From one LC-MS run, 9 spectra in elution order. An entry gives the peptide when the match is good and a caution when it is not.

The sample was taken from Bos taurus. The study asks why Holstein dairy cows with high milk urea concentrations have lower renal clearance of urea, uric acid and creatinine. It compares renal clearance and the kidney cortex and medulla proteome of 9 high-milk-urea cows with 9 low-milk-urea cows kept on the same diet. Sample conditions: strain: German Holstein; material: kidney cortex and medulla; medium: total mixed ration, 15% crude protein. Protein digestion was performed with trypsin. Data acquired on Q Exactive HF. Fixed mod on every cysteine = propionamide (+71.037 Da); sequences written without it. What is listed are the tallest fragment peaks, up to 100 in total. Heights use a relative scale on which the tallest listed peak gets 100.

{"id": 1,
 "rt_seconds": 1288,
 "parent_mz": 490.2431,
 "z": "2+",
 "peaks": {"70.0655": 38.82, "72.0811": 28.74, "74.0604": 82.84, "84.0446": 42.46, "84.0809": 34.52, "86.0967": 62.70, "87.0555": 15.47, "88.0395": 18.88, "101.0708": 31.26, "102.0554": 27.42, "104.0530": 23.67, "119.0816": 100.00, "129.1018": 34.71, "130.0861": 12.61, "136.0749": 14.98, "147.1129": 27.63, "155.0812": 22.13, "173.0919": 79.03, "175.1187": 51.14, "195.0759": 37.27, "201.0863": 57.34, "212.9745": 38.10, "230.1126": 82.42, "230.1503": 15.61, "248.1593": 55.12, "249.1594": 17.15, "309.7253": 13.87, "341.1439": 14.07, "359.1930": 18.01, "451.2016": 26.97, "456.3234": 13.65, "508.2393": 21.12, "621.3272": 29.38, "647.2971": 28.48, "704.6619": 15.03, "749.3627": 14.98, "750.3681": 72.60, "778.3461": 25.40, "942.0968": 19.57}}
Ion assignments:
y1	147.1129
y2	248.1593
y4	508.2393
y5	621.3272
y6	750.3681
b2	230.1126
y1-H2O	129.1018
y1-NH3	130.0861
y2-H2O	230.1503
y3-H2O	359.1930
b3-H2O	341.1439
a1	74.0604
Imm-E-H2O	84.0446
Imm-K-NH3	84.0809
Imm-L/I	86.0967
Imm-Q	101.0708
Imm-E	102.0554
Imm-M	104.0530
ID: TQELMETK (confident)
Theoretical neutral mass: 978.4692 Da; Matched intensity: 50%; Taxon: Bos taurus

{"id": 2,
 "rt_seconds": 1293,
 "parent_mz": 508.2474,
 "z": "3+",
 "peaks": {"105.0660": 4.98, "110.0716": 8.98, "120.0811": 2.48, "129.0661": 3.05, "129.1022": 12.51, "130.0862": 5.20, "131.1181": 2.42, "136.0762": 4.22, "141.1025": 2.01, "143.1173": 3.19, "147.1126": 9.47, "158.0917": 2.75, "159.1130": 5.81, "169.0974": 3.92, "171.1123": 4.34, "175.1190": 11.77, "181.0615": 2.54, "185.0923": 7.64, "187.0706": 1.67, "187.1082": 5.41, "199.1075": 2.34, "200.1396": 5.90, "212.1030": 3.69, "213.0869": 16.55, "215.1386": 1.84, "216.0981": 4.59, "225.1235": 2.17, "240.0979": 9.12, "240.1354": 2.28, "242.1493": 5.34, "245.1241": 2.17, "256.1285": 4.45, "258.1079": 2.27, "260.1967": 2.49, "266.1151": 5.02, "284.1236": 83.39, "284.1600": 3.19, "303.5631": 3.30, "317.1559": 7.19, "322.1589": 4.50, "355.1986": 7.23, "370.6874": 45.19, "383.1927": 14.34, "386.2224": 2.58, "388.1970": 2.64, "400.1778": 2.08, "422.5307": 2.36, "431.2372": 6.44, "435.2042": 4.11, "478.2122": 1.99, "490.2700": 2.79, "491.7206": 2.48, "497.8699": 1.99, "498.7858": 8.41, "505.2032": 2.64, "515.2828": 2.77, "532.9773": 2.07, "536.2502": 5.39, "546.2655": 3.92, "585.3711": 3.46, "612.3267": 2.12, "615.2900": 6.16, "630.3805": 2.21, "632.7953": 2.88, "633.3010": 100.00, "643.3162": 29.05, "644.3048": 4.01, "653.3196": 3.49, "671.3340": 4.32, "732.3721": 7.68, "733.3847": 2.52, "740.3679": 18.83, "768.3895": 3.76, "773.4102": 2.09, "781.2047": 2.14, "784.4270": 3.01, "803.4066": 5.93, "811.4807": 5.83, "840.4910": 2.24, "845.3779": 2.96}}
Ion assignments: -
ID: unidentified

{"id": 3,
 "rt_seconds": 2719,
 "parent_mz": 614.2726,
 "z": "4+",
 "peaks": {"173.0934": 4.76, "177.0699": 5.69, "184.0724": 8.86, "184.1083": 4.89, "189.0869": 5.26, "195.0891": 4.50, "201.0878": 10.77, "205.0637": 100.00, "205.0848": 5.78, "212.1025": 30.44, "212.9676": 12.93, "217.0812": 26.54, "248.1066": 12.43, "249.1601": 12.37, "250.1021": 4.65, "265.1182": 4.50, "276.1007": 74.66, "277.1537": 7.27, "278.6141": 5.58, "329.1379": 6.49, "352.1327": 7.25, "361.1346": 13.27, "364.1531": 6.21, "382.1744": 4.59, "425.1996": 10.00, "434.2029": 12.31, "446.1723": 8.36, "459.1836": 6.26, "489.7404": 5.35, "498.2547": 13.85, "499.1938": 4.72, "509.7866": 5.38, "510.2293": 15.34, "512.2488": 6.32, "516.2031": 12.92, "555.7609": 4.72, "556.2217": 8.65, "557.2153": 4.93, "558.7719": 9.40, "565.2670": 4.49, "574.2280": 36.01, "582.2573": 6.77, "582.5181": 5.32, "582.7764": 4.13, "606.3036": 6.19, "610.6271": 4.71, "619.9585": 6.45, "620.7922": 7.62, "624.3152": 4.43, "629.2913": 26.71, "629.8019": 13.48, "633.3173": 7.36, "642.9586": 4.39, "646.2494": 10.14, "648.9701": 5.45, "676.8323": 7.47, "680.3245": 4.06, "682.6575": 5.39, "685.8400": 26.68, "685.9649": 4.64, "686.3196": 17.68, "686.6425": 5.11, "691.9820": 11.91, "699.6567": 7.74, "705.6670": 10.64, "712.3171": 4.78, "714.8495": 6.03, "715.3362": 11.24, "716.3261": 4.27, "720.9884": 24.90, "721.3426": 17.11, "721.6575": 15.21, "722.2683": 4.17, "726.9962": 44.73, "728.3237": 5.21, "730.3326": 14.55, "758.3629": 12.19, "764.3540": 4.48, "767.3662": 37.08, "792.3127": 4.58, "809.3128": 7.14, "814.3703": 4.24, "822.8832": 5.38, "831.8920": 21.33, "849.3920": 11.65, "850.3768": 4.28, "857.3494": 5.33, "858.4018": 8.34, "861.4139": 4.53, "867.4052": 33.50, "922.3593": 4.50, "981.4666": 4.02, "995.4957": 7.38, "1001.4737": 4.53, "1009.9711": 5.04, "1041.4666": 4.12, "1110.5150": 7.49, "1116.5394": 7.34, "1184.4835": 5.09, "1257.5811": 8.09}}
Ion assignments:
y4	459.1836
y5	516.2031
y6	629.2913
y7	730.3326
y8	867.4052
y8^2	434.2029
y9	995.4957
y9^2	498.2547
y10	1110.5150
y10^2	555.7609
y11	1257.5811
y12^2	685.8400
y13^2	767.3662
y14^2	831.8920
y19^2	1041.4666
y20^3	726.9962
b2	205.0637
b3	276.1007
b7	574.2280
b9	792.3127
y2-H2O	217.0812
y7-H2O	712.3171
y8-H2O	849.3920
y8-H2O^2	425.1996
y9-NH3^2	489.7404
y11-NH3^2	620.7922
y12-H2O^2	676.8323
y13-H2O^2	758.3629
y14-H2O^2	822.8832
y15-H2O^2	858.4018
b3-CH4SO	212.1025
b6-H2O	499.1938
b7-CH4SO	510.2293
b7-H2O	556.2217
b10-CH4SO	857.3494
a2	177.0699
a3	248.1066
internal AE-CO	173.0934
internal GH	195.0891
internal AE	201.0878
internal YL-CO	249.1601
internal YL	277.1537
internal AEY	364.1531
internal PGSGM[+15.9949]	446.1723
ID: M[+15.9949]GAPGSGM[+15.9949]AEYLFDKHTLGHSES (confident)
Theoretical neutral mass: 2453.0628 Da; Matched intensity: 64%

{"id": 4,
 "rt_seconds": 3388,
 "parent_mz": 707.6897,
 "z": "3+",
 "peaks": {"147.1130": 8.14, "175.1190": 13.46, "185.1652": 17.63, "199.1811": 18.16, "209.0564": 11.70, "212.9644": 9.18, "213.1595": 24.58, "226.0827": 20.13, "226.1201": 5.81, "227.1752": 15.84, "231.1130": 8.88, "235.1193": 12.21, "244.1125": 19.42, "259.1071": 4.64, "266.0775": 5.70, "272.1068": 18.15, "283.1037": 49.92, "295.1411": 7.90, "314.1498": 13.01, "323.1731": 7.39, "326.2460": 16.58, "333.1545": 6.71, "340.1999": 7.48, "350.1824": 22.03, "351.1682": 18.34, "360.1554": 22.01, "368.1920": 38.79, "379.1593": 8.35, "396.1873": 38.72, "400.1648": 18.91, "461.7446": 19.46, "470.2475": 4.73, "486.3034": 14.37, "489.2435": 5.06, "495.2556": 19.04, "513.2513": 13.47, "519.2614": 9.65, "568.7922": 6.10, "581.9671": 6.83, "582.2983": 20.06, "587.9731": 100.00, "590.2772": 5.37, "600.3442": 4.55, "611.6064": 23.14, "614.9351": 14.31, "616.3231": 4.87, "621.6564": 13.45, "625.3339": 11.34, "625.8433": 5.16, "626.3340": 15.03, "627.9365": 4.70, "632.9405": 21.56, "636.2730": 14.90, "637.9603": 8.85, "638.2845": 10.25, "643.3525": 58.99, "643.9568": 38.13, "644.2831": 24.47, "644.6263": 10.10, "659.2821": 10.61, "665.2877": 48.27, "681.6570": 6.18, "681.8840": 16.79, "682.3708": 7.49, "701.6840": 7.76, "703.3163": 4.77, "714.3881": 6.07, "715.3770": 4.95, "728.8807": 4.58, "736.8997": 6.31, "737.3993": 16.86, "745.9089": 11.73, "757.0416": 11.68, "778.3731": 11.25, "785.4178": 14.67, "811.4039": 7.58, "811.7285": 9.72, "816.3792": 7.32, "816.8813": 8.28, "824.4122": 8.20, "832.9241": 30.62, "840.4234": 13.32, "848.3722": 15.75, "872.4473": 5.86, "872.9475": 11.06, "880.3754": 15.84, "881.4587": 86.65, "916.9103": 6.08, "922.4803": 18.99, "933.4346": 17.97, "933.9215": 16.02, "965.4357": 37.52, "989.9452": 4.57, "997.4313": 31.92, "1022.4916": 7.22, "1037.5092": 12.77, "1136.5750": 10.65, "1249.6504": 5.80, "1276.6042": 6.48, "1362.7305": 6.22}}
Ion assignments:
y1	147.1130
y4	486.3034
y5	600.3442
y6	714.3881
y7	785.4178
y8	922.4803
y8^2	461.7446
y9	1037.5092
y9^2	519.2614
y10	1136.5750
y10^2	568.7922
y11	1249.6504
y11^2	625.3339
y12	1362.7305
y12^2	681.8840
y13^2	745.9089
y14^2	832.9241
y15^2	881.4587
y15^3	587.9731
y16^3	621.6564
b2	259.1071
b3	360.1554
y11-H2O^2	616.3231
y13-H2O^2	736.8997
y13-NH3^2	737.3993
y14-NH3^2	824.4122
y15-H2O^2	872.4473
y15-NH3^2	872.9475
a2	231.1130
precursor-H2O^3	701.6840
internal PNK	340.1999
internal PCQ	400.1648
internal PCQL	513.2513
internal PCQLL	626.3340
ID: [-17.0265]-QFTPCQLLVDHANNPNKK (confident)
Theoretical neutral mass: 2120.0473 Da; Matched intensity: 35%

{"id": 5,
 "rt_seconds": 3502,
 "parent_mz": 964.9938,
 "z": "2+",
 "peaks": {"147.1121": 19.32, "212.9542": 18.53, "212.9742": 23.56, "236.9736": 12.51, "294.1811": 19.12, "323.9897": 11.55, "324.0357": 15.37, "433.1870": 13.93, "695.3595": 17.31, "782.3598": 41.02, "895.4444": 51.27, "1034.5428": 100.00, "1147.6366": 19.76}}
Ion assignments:
y1	147.1121
y2	294.1811
y6	695.3595
y9	1034.5428
y10	1147.6366
b7	782.3598
b8	895.4444
ID: AMLSNQHIPLESSNLFK (fairly confident)
Theoretical neutral mass: 1927.9826 Da; Matched intensity: 74%; Taxon: Bos taurus

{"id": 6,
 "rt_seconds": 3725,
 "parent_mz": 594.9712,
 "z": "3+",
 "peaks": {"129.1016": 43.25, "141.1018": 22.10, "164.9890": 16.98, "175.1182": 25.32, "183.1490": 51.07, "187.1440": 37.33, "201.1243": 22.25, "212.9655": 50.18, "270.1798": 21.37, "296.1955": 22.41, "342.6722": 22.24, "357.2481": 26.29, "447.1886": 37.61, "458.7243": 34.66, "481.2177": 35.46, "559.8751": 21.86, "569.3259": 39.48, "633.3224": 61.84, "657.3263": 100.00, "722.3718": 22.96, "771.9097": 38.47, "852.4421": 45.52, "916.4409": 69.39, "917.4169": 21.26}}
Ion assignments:
y5	633.3224
y8	916.4409
y8^2	458.7243
b4	447.1886
b6	657.3263
y1-H2O	129.1016
y5-CH4SO	569.3259
y8-CH4SO	852.4421
ID: VM[+15.9949]AEPIPLPADPM[+15.9949]ELK (fairly confident)
Theoretical neutral mass: 1781.8943 Da; Matched intensity: 49%; Taxon: Bos taurus

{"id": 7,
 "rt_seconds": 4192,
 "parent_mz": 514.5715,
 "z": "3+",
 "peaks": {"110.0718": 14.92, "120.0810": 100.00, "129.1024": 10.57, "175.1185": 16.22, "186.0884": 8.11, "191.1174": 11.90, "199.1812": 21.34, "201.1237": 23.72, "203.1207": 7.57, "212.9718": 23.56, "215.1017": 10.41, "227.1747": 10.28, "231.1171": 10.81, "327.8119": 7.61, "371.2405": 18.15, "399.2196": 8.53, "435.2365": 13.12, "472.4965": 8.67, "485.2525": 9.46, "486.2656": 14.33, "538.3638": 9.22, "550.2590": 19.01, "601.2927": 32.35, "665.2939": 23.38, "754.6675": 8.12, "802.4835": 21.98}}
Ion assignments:
y1	175.1185
y3	435.2365
y4	550.2590
y5	665.2939
b2	231.1171
y3-CH4SO	371.2405
y4-CH4SO	486.2656
y5-CH4SO	601.2927
a2	203.1207
Imm-F	120.0810
ID: VMEGLEAFDDLM[+15.9949]R (fairly confident)
Theoretical neutral mass: 1540.6902 Da; Matched intensity: 55%; Taxon: Bos taurus

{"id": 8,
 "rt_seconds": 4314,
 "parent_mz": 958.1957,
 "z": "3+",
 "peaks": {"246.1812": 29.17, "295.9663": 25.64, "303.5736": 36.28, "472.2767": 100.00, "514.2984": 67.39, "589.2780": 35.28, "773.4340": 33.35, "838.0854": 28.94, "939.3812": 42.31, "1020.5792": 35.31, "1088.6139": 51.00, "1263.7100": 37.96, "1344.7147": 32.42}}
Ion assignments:
y2	246.1812
y4	472.2767
y7	773.4340
y11	1263.7100
y19^2	1088.6139
b12	1344.7147
ID: M[+15.9949]IGLEHPLIPVQHQYIITSTIPEVK (fairly confident)
Theoretical neutral mass: 2871.5568 Da; Matched intensity: 51%; Taxon: Bos taurus

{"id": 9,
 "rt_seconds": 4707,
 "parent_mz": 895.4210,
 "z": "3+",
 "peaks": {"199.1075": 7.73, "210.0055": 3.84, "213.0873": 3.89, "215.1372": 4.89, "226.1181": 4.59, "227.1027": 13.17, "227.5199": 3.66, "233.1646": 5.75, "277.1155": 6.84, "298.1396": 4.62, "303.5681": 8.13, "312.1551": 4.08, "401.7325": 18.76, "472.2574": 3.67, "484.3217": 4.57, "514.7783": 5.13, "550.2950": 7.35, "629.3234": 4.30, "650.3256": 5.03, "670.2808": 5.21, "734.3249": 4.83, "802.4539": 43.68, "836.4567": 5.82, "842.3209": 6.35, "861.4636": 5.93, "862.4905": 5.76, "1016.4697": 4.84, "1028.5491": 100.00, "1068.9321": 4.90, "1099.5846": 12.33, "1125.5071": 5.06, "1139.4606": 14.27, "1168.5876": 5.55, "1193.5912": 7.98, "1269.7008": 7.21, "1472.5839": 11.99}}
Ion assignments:
y7	802.4539
y7^2	401.7325
y9	1028.5491
y9^2	514.7783
y10	1099.5846
y10^2	550.2950
y12	1269.7008
b7	670.2808
b9	842.3209
b12	1139.4606
b15	1472.5839
internal PE-CO	199.1075
internal DP	213.0873
internal PE	227.1027
internal EF	277.1155
internal PAE	298.1396
ID: AGGSSFYGDPAEFEGLAPEPGVQVFR (fairly confident)
Theoretical neutral mass: 2683.2554 Da; Matched intensity: 72%; Taxon: Bos taurus